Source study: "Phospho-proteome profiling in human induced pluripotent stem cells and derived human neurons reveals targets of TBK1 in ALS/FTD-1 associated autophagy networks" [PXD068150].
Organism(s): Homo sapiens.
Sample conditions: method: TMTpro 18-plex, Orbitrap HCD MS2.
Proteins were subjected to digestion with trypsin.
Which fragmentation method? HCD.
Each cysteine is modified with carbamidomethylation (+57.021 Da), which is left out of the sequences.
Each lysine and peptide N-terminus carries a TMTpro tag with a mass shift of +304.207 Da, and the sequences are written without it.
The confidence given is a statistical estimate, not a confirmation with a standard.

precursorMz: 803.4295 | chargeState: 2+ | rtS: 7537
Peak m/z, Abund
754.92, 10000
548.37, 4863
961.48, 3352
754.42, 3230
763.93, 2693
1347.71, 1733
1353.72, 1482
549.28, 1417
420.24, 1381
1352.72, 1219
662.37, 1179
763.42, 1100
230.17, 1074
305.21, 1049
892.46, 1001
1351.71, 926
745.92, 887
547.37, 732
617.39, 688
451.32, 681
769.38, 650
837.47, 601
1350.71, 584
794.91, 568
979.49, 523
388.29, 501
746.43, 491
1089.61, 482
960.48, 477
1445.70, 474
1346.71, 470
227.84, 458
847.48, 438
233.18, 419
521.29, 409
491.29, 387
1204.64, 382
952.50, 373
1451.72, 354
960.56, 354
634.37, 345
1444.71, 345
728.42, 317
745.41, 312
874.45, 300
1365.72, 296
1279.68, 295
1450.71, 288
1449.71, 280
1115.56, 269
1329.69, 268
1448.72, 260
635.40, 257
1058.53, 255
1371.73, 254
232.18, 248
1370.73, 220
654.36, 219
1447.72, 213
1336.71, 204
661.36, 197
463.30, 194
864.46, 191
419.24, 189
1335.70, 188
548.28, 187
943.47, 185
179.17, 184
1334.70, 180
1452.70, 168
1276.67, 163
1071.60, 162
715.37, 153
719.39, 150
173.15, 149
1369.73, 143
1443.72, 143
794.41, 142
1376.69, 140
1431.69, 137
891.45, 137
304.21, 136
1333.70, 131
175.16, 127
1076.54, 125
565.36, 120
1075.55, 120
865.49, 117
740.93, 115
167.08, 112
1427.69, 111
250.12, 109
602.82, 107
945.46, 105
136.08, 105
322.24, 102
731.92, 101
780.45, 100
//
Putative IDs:
1) WYN[Deamidated]GTNNK 80%
Peak assignments: immonium Y = 136.08, tag ion = 305.21, y(5)^2 = 419.24, y(1) = 451.32, a(1) = 463.30, b(1) = 491.29, y(7)-H2O^2 = 549.28, y(2) = 565.36, b(2) = 654.36, y(4)-NH3 = 763.42, b(3) = 769.38, y(4) = 780.45, parent-NH3^2 = 794.91, y(5) = 837.47, y(6) = 952.50, y(7) = 1115.56